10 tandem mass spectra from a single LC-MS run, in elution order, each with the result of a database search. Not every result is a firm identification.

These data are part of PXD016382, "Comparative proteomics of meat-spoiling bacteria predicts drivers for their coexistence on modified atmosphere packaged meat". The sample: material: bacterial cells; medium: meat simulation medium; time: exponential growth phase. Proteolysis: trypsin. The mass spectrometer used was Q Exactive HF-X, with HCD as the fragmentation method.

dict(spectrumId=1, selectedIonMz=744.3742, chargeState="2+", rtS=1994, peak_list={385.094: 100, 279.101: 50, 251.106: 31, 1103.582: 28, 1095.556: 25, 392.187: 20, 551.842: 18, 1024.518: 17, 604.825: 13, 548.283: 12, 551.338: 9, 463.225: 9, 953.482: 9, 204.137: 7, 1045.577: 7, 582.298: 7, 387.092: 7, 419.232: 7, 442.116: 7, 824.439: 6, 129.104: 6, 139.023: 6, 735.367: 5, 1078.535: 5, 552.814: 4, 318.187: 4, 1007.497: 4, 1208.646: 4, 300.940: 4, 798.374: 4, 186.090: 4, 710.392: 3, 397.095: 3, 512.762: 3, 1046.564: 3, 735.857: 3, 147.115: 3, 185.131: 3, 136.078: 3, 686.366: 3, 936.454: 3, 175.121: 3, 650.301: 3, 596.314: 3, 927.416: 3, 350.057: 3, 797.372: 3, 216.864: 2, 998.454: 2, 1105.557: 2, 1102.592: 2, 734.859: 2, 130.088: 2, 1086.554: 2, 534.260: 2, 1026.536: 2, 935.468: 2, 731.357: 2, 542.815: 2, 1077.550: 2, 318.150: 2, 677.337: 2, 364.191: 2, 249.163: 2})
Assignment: DYIAAENKYTNGK isolated at M+1
Estimated probability: 99%
Elemental formula: C65H99N17O23; Matched intensity: 51%; Cleavages seen: 10 of 12; Protein's organism: Carnobacterium maltaromaticum
Peaks accounted for:
- 129.104: y1-H2O
- 130.088: y1-NH3
- 136.078: imm Y
- 147.115: y1
- 185.131: int(IA)
- 204.137: y2
- 251.106: a2
- 279.101: b2
- 364.191: a3
- 392.187: b3
- 419.232: y4
- 463.225: b4
- 512.762: y9(2+)
- 534.260: b5
- 548.283: y10(2+)
- 582.298: y5
- 596.314: y11-NH3(2+)
- 604.825: y11(2+)
- 710.392: y6
- 824.439: y7
- 935.468: y8-H2O
- 936.454: y8-NH3
- 953.482: y8
- 1007.497: y9-NH3
- 1024.518: y9
- 1077.550: y10-H2O
- 1078.535: y10-NH3
- 1095.556: y10
- 1208.646: y11

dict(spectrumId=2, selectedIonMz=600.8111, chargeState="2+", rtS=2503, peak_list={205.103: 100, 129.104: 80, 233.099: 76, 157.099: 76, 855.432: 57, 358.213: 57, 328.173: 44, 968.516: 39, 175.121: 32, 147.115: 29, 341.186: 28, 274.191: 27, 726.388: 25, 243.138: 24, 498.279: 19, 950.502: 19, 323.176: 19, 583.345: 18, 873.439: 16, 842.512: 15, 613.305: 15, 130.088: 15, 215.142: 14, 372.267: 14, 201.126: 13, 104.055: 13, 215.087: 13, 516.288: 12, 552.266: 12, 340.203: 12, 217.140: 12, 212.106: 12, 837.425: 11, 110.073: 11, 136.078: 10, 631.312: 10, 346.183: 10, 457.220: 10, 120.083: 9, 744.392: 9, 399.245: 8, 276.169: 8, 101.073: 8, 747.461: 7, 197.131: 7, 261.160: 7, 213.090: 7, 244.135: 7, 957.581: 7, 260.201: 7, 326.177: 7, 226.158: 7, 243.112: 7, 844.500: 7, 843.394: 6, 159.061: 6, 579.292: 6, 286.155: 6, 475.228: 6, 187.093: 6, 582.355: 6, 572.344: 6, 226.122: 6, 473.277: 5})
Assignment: TMIELD(-h2o)GTPNK
Estimated probability: 60%
Other possibilities: TMIELDGT(-h2o)PNK [25%]
Positional isomers that this scan does not fully resolve.
Peaks accounted for for the leading candidate:
- 104.055: imm M
- 129.104: y1-H2O
- 130.088: y1-NH3
- 147.115: y1
- 205.103: a2
- 212.106: int(PN)
- 215.087: b2-H2O
- 215.142: int(IE-CO)
- 233.099: b2
- 243.138: int(IE)
- 244.135: y2-NH3
- 261.160: y2
- 328.173: b3-H2O
- 340.203: y3-H2O
- 341.186: y3-NH3
- 346.183: b3
- 358.213: y3
- 457.220: b4-H2O
- 475.228: b4
- 516.288: y5
- 613.305: y6
- 726.388: y7
- 837.425: y8-H2O
- 855.432: y8
- 950.502: y9-H2O
- 968.516: y9

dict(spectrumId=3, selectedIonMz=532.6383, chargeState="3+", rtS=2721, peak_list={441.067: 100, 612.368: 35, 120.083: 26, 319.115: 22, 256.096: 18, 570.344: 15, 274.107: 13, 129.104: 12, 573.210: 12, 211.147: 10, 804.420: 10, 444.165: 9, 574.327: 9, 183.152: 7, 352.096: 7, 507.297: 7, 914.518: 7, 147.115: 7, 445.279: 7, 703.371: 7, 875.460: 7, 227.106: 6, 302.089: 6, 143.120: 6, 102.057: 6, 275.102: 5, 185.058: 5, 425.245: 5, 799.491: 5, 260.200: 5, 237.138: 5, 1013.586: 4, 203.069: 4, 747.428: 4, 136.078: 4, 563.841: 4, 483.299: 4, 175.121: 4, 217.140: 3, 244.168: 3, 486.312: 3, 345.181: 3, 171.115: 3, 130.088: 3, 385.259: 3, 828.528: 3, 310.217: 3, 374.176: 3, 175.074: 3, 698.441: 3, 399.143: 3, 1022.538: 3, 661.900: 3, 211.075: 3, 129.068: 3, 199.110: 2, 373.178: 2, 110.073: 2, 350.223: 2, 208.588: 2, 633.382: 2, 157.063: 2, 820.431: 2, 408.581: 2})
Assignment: N(deam)SAVPLVDTKPLNAR
Estimated probability: 98%
Elemental formula: C69H118N20O23; Matched intensity: 29%; Cleavages seen: 10 of 14; Protein's organism: Carnobacterium maltaromaticum
Peaks accounted for:
- 175.074: a2
- 175.121: y1
- 185.058: b2-H2O
- 203.069: b2
- 256.096: b3-H2O
- 274.107: b3
- 310.217: int(VPL)
- 345.181: a4
- 373.178: b4
- 425.245: int(PLVD)
- 507.297: y9(2+)
- 563.841: y10(2+)
- 570.344: y5
- 612.368: y11(2+)
- 661.900: y12(2+)
- 698.441: y6
- 799.491: y7
- 914.518: y8
- 1013.586: y9

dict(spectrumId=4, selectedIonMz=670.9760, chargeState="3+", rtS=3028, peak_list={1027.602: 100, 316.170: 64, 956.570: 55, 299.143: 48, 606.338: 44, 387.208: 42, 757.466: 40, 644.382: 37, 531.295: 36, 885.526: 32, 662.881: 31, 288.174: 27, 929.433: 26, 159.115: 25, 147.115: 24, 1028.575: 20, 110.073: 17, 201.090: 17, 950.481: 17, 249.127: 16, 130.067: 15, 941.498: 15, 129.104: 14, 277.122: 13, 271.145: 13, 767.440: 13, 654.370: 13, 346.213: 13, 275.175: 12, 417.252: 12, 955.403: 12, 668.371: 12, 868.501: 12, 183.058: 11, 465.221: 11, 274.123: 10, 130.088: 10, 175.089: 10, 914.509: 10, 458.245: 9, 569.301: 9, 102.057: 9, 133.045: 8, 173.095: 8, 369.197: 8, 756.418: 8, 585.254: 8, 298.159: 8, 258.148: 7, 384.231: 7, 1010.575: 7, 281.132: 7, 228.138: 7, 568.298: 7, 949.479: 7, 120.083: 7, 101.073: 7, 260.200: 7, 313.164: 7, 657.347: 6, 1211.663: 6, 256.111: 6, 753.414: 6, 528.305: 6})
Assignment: unknown

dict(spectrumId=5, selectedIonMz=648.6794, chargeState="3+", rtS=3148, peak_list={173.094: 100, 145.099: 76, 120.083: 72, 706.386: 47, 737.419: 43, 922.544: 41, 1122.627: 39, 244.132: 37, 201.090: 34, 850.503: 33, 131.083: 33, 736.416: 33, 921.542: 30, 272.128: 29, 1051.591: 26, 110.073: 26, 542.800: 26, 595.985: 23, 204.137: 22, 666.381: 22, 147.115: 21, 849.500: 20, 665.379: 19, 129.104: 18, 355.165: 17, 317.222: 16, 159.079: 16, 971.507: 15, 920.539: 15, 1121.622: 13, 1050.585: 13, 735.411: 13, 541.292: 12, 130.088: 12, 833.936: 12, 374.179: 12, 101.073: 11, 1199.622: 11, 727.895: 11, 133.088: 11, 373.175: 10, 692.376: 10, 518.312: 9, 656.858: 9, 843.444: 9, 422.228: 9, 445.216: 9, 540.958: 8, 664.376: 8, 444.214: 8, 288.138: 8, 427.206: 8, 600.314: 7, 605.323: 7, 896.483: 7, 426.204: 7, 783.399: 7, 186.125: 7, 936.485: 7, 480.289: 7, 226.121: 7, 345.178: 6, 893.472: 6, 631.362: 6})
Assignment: SAFT(-h2o)TAAIDLGAHPEYLGK
Estimated probability: 45%
Other possibilities: SAFTT(-h2o)AAIDLGAHPEYLGK [45%]
Positional isomers that this scan does not fully resolve.
Protein's organism: Carnobacterium maltaromaticum
Peaks accounted for for the leading candidate:
- 110.073: imm H
- 120.083: imm F
- 129.104: y1-H2O
- 130.088: y1-NH3
- 131.083: a2
- 147.115: y1
- 159.079: b2
- 186.125: y2-H2O
- 204.137: y2
- 226.121: int(TAA-H2O)
- 244.132: int(TAA)
- 288.138: b3-H2O
- 317.222: y3
- 422.228: y7(2+)
- 480.289: y4
- 542.800: y10(2+)
- 595.985: y17(3+)
- 600.314: y11(2+)
- 656.858: y12(2+)
- 692.376: y13(2+)
- 706.386: y6
- 727.895: y14(2+)
- 843.444: y7
- 893.472: y17(2+)
- 971.507: y9
- 1199.622: y11

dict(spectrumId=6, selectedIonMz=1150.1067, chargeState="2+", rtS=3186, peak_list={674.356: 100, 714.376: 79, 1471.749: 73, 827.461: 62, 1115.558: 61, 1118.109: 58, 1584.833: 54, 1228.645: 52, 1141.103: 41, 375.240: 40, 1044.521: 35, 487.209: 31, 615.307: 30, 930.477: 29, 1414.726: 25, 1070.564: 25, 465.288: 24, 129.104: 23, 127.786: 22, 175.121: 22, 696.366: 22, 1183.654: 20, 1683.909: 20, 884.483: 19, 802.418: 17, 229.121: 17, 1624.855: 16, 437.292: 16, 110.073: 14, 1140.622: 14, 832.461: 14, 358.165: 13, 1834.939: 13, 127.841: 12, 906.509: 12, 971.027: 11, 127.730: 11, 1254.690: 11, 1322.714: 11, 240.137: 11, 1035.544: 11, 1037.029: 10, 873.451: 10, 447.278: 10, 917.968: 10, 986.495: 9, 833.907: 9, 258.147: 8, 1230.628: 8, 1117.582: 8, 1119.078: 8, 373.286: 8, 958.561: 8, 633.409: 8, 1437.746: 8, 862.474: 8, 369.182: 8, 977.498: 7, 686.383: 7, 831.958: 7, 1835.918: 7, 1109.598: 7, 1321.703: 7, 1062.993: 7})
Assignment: VEEEKVLGWLANGAQPSDTVR isolated at M+1
Estimated probability: 99%
Elemental formula: C100H160N28O34; Matched intensity: 68%; Cleavages seen: 16 of 20; Protein's organism: Carnobacterium maltaromaticum
Peaks accounted for:
- 175.121: y1
- 229.121: b2
- 240.137: int(EK-H2O)
- 258.147: int(EK)
- 358.165: b3
- 375.240: y3
- 487.209: b4
- 615.307: b5
- 674.356: y6
- 686.383: a6
- 696.366: b6-H2O
- 714.376: b6
- 802.418: y7
- 827.461: b7
- 873.451: y8
- 884.483: b8
- 906.509: y17(2+)
- 930.477: y9
- 971.027: y18(2+)
- 1035.544: y19(2+)
- 1044.521: y10
- 1070.564: b9
- 1115.558: y11
- 1183.654: b10
- 1228.645: y12
- 1254.690: b11
- 1414.726: y13
- 1471.749: y14
- 1584.833: y15
- 1624.855: b15
- 1683.909: y16

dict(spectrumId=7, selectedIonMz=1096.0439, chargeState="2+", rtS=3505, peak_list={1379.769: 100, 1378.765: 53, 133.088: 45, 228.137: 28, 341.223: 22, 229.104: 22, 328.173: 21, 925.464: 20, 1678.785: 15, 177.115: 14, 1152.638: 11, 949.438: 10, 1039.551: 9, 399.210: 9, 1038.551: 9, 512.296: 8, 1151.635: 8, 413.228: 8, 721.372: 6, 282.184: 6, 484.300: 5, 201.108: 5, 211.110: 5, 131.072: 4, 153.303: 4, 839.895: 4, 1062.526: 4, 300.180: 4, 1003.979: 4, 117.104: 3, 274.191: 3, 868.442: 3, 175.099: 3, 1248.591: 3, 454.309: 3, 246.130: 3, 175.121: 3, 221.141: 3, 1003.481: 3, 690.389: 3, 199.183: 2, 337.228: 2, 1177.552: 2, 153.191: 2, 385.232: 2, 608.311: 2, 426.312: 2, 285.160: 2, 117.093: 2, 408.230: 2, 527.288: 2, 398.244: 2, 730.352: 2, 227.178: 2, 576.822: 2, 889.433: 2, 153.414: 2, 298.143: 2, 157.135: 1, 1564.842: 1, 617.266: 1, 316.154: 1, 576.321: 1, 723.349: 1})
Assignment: ALPMVPTTMADLPEDAEFNK isolated at M+1
Estimated probability: 90%
Elemental formula: C96H152N22O32S2; Matched intensity: 15%; Cleavages seen: 11 of 19; Protein's organism: Carnobacterium maltaromaticum
Peaks accounted for:
- 157.135: a2
- 282.184: b3
- 385.232: a4
- 408.230: y3
- 413.228: b4
- 484.300: a5
- 512.296: b5
- 608.311: y5
- 723.349: y6
- 839.895: y15(2+)
- 889.433: y16(2+)
- 949.438: y8
- 1003.481: y18(2+)
- 1003.979: y18(2+) M+1
- 1062.526: y9
- 1177.552: y10
- 1248.591: y11
- 1678.785: y15

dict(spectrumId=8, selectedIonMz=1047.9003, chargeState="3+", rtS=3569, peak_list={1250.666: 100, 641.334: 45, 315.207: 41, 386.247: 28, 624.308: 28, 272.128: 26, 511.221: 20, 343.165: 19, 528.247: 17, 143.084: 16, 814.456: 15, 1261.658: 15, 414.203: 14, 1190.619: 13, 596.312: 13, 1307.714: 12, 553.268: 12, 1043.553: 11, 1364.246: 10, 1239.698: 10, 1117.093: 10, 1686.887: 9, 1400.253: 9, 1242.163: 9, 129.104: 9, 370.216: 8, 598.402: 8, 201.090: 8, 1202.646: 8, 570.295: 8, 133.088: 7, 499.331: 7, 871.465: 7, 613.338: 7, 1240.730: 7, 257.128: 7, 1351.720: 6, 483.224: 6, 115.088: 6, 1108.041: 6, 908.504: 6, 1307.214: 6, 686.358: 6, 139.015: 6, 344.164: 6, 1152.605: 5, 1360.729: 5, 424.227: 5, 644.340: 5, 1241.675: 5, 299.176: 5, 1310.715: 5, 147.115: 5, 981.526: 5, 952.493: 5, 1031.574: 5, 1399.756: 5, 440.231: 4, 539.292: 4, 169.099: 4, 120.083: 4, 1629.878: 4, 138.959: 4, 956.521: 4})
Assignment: AAEAANLPGLGDVFKGPTAVAFSNEDVIAPAK isolated at M+1
Estimated probability: 99%
Elemental formula: C141H222N36O45; Matched intensity: 78%; Cleavages seen: 20 of 31; Protein's organism: Carnobacterium maltaromaticum
Peaks accounted for:
- 115.088: a2
- 120.083: imm F
- 129.104: y1-H2O
- 143.084: b2
- 147.115: y1
- 169.099: int(AP)
- 201.090: int(AE)
- 257.128: int(AAN)
- 272.128: b3
- 299.176: int(ANL)
- 315.207: y3
- 343.165: b4
- 370.216: int(AANL)
- 386.247: y4
- 414.203: b5
- 499.331: y5
- 511.221: b6-NH3
- 528.247: b6
- 539.292: int(PGLGDV)
- 598.402: y6
- 613.338: a7
- 624.308: b7-NH3
- 641.334: b7
- 908.504: b10
- 956.521: y9
- 981.526: y19(2+)
- 1043.553: y10
- 1117.093: y22(2+)
- 1190.619: y11
- 1241.675: y25-H2O(2+)
- 1242.163: y25-NH3(2+)
- 1250.666: y25(2+)
- 1261.658: y12
- 1307.214: y26(2+)
- 1307.714: y26(2+) M+1
- 1360.729: y13
- 1364.246: y27(2+)
- 1399.756: y28(2+)
- 1400.253: y28(2+) M+1
- 1629.878: y16
- 1686.887: y17

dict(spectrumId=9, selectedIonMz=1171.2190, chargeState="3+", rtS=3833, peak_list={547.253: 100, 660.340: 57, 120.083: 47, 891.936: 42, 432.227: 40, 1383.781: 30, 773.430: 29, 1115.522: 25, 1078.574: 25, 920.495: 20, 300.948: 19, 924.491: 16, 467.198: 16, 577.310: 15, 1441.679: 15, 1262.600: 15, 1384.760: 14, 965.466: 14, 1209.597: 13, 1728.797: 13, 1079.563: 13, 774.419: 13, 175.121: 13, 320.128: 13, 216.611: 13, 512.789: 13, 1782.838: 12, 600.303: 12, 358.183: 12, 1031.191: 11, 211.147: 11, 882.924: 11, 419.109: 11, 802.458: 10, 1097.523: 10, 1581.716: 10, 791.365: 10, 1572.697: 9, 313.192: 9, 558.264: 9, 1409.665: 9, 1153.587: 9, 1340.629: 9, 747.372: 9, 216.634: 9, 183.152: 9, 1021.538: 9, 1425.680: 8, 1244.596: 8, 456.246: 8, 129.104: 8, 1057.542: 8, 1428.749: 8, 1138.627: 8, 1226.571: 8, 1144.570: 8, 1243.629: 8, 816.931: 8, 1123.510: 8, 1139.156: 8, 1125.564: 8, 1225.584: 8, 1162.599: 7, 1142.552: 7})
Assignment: ETGEVKDQEVFFGDFPLM(ox)TDMGTFIIN(deam)GAER isolated at M+1
Estimated probability: 45%
Peaks accounted for:
- 120.083: imm F
- 175.121: y1
- 183.152: int(PL-CO)
- 211.147: int(PL)
- 216.611: y4(2+)
- 320.128: int(FGD)
- 358.183: int(PLM(ox))
- 432.227: y4
- 467.198: int(FFGD)
- 547.253: y5
- 558.264: b10(2+)
- 660.340: y6
- 773.430: y7
- 791.365: b14(2+)
- 882.924: y16-H2O(2+)
- 891.936: y16(2+)
- 920.495: y8
- 965.466: y17(2+)
- 1021.538: y9
- 1078.574: y10
- 1097.523: b10-H2O
- 1115.522: b10
- 1209.597: y11
- 1244.596: b11-H2O
- 1262.600: b11
- 1409.665: b12
- 1425.680: y13
- 1572.697: y14
- 1581.716: b14
- 1728.797: b15
- 1782.838: y16

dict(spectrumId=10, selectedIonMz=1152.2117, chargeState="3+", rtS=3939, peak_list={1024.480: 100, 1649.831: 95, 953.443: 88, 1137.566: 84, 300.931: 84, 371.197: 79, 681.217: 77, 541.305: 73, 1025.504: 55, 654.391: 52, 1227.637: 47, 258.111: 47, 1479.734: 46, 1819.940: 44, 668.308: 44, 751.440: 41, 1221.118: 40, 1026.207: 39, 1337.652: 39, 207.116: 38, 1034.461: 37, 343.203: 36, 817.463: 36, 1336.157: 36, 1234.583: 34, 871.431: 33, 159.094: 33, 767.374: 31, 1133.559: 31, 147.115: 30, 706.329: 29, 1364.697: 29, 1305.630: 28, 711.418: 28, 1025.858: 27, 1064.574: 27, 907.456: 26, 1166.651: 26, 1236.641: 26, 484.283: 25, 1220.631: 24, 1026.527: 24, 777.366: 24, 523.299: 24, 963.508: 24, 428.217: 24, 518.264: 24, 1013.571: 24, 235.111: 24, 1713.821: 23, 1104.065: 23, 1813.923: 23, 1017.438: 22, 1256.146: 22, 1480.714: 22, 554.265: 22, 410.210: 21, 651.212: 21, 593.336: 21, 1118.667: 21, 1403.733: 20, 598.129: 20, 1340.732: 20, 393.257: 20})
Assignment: SFDN(deam)GM(ox)IC(cam)ASEQAVIVDEEIYDEVKAEFVK isolated at M+2
Estimated probability: 85%
Elemental formula: C150H230N34O55S2; Matched intensity: 17%; Cleavages seen: 12 of 29; Protein's organism: Carnobacterium maltaromaticum
Peaks accounted for:
- 147.115: y1
- 207.116: a2
- 235.111: b2
- 393.257: y3
- 593.336: y5
- 651.212: b6-H2O
- 963.508: y16(2+)
- 1064.574: y9
- 1104.065: y19-NH3(2+)
- 1220.631: y21(2+)
- 1227.637: y10
- 1256.146: y22(2+)
- 1336.157: y23(2+)
- 1340.732: y11
- 1713.821: y14